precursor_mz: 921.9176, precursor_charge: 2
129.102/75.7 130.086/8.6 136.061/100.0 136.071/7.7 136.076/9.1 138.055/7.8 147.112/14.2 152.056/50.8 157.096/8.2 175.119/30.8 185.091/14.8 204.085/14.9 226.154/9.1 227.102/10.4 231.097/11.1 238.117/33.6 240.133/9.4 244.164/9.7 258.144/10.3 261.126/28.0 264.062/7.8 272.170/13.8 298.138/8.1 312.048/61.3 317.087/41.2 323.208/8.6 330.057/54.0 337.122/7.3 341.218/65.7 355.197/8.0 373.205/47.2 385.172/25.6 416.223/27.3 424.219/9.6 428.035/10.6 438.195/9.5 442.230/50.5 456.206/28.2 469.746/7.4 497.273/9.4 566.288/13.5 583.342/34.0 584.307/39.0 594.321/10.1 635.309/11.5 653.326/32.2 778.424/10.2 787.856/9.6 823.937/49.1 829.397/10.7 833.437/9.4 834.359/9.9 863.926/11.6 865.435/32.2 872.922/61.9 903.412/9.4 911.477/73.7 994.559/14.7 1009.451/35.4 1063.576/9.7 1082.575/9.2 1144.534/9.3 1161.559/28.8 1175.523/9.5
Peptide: SPAEAKS[Phospho]PVEVKS[Phospho]PEK, confident, 99%
Mods: phosphorylation on S7 and phosphorylation on S13; Error: -0.4 ppm; Explained intensity: 37%; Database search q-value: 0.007
Annotated peaks: 129.10: y1-H2O | 130.09: y1-NH3 | 147.11: y1 | 157.10: a2 | 185.09: b2 | 238.12: b3-H2O | 258.14: y2-H2O | 298.14: int(PAE) | 355.20: y3-H2O | 373.21: y3 | 385.17: b4 | 438.20: b5-H2O | 442.23: y4-H3PO4 | 456.21: b5 | 566.29: b6-H2O | 584.31: b6 | 653.33: b7-H3PO4 | 829.40: y15-H3PO4 2+ | 872.92: parent-H3PO4 2+ | 994.56: y9-H3PO4 | 1161.56: y10-H3PO4 | 1175.52: b11

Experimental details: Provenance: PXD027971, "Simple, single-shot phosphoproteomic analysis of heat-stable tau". The study covers Macaca mulatta and Rattus norvegicus. The protease used was trypsin. MS instrument: Q Exactive.